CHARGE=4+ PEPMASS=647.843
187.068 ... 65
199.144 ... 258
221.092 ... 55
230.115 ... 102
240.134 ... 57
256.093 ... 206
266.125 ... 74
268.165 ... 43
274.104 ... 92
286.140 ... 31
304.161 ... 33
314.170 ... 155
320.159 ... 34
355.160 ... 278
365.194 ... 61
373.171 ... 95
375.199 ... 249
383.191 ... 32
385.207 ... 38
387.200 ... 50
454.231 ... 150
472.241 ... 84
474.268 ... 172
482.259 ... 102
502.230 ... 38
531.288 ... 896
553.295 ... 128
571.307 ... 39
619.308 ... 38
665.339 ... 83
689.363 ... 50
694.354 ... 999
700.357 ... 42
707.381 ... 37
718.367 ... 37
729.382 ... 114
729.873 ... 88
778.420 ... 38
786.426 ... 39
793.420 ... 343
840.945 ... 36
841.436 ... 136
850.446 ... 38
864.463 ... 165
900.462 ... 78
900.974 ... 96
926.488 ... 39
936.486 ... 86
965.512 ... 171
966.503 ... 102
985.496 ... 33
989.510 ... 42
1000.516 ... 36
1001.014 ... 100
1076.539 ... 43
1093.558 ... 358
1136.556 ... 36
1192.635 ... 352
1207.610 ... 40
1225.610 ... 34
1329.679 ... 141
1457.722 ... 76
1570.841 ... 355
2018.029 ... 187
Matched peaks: 199.144 -> b2 | 221.092 -> internal YG | 230.115 -> internal TQ | 256.093 -> internal DAS-H2O | 266.125 -> internal GAH | 274.104 -> internal DAS | 286.140 -> internal VDA | 304.161 -> y2 | 314.170 -> b3 | 320.159 -> internal FAT | 365.194 -> internal HVQ | 373.171 -> internal VDAS | 375.199 -> y3 | 385.207 -> b4 | 454.231 -> b5-H2O | 472.241 -> b5 | 474.268 -> y4 | 531.288 -> y5 | 553.295 -> b6-H2O | 571.307 -> b6 | 665.339 -> y12 2+ | 694.354 -> y6 | 700.357 -> b7-H2O | 718.367 -> b7 | 729.382 -> y14 2+ | 793.420 -> y7 | 840.945 -> y16-H2O 2+ | 841.436 -> y16-NH3 2+ | 864.463 -> y8 | 900.462 -> y17 2+ | 965.512 -> y9 | 1000.516 -> b10-H2O | 1001.014 -> y19-NH3 2+ | 1076.539 -> y10-NH3 | 1093.558 -> y10 | 1192.635 -> y11 | 1207.610 -> b24 2+ | 1329.679 -> y12 | 1457.722 -> y14 | 1570.841 -> y15 | 2018.029 -> y19
Call: VVDASVFATQLGAHVQTAVYGVAER (near certain)
Explained intensity: 82%
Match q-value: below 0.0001
Source protein: Glucose-methanol-choline oxidoreductase N-terminal domain-containing protein (SMACR_00180, A0A8S9A8V0)
Residues: 585-609
Protein's organism: Sordaria macrospora
Order not shown by the fragments: T9-Q10, G12-A13

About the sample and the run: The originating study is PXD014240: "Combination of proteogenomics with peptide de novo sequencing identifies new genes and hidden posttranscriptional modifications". Source organism: Sordaria macrospora. Recorded for this sample: strain: R19027 (wild type); genotype: wild type; genome: PRJNA391581; material: mycelium; time: 7 days; medium: BMM liquid medium; method: trypsin digestion, pH 8. Digestion protease: trypsin.